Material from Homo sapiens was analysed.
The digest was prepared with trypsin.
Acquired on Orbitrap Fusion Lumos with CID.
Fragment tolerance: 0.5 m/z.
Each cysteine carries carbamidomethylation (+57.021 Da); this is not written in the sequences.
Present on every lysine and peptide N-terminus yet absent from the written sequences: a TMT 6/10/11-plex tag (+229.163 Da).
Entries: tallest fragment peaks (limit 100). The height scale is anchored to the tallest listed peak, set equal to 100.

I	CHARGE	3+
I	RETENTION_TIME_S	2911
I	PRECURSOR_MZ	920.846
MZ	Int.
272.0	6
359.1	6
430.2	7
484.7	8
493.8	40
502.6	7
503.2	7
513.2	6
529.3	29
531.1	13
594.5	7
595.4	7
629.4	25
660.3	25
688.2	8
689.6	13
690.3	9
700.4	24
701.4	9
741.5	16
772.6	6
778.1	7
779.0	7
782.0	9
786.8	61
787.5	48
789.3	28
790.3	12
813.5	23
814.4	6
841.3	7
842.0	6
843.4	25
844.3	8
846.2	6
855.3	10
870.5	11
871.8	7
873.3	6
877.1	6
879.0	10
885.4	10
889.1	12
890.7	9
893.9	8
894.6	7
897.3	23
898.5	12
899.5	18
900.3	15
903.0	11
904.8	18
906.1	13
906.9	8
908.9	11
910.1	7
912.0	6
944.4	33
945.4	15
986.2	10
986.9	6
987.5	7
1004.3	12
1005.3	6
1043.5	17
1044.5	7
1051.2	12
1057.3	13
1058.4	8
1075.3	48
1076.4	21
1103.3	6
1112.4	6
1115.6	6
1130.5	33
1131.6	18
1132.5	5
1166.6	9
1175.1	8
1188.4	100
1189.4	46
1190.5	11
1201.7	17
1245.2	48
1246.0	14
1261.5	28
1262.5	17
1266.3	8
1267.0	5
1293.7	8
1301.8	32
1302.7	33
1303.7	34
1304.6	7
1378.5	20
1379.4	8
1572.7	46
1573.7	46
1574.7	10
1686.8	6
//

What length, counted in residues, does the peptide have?
The peptide has 21 residues.

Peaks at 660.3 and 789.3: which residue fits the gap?
The difference is 129.0, which corresponds to glutamate (E), residue mass 129.0.

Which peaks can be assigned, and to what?
- 272.0: y2 +PR
- 629.4: y3 +K
- 700.4: y4 +A
- 813.5: y5 +L
- 944.4: y6 +M
- 1043.5: y7 +V
- 1130.5: y8 +S
- 1261.5: y9 +M
- 688.2: y10++ +L
- 1572.7: y12 +PT
- 786.8: y12++
- 843.4: y13++ +L
- 879.0: y14++ +A
- 1051.2: y17++ +EQS
- 1115.6: y18++ +E
- 1166.6: y19++ +T
- 1201.7: y20++ +A
- 359.1: b1 +E
- 430.2: b2 +A
- 531.1: b3 +T
- 660.3: b4 +E
- 789.3: b5 +E
- 1004.3: b7 +QS
- 1075.3: b8 +A
- 1188.4: b9 +L
- 908.9: b15++
- 1245.2: b19++
- 1293.7: b20++ +P
- 1057.3: b8-H2O
- 741.5: b12-H2O++
- 503.2: a3
- 986.2: b7-H2O or y16++
- 701.4: y4 M+1
- 790.3: b5 M+1
- 814.4: y5 M+1
- 945.4: y6 M+1
- 1005.3: b7 M+1
- 1044.5: y7 M+1
- 1076.4: b8 M+1
- 1131.6: y8 M+1
- 1189.4: b9 M+1
- 1262.5: y9 M+1
- 1573.7: y12 M+1

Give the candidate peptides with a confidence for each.
EATEEQSALPTLMSVMLAKPR
Estimated probability: 0.99